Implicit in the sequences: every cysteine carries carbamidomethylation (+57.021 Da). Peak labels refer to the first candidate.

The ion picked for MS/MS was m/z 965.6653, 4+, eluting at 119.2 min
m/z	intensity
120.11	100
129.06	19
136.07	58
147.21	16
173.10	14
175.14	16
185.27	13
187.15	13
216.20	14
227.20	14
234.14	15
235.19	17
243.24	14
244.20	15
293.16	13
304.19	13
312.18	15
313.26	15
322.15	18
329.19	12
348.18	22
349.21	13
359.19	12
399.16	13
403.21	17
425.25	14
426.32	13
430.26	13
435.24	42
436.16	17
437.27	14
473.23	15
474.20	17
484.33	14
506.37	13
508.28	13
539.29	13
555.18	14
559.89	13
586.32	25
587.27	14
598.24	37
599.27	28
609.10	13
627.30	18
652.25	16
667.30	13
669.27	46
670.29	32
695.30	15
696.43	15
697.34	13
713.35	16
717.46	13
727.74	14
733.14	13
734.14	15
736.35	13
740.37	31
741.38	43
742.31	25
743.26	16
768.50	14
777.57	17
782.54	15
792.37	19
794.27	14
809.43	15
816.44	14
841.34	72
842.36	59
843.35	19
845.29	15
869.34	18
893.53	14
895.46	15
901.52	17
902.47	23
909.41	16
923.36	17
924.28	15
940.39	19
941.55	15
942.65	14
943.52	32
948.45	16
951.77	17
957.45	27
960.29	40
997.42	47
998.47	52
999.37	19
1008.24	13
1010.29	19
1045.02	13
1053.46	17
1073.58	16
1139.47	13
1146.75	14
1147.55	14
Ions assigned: 147.21 y1, 234.14 y2, 348.18 y3, 435.24 y4, 598.24 y5, 669.27 y6, 740.37 y7, 841.34 y8, 940.39 y9, 997.42 y10, 506.37 b9^2+, 1139.47 b10, 627.30 b11^2+, 713.35 b13^2+, 901.52 b17^2+, 951.77 b18^2+, 129.06 y1-H2O, 652.25 y6-NH3, 923.36 y9-NH3, 120.11 immonium F, 136.07 immonium Y, 436.16 y4 isotope, 941.55 y9 isotope
Possible identities:
- N[Deamidated]QDNHSINSQNGDGVGYTMAYEFDGFGVTAAYSNSK (confidence 50%)
- NQ[Deamidated]DNHSINSQNGDGVGYTMAYEFDGFGVTAAYSNSK (confidence 20%)
- NQDNHSINSQN[Deamidated]GDGVGYTMAYEFDGFGVTAAYSNSK (confidence 15%)
- NQDNHSINSQ[Deamidated]NGDGVGYTMAYEFDGFGVTAAYSNSK (confidence 5%)
The fragments leave the site open.
Observed mass: 3858.632 Da

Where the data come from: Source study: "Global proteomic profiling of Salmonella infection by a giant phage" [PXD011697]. Sample source (organism): Salmonella phage SPN3US. The sample: material: cells; medium: M9CA medium with glucose. The proteins were cleaved with trypsin. Which instrument? Orbitrap Fusion Lumos. Fragment tolerance: 0.5 m/z.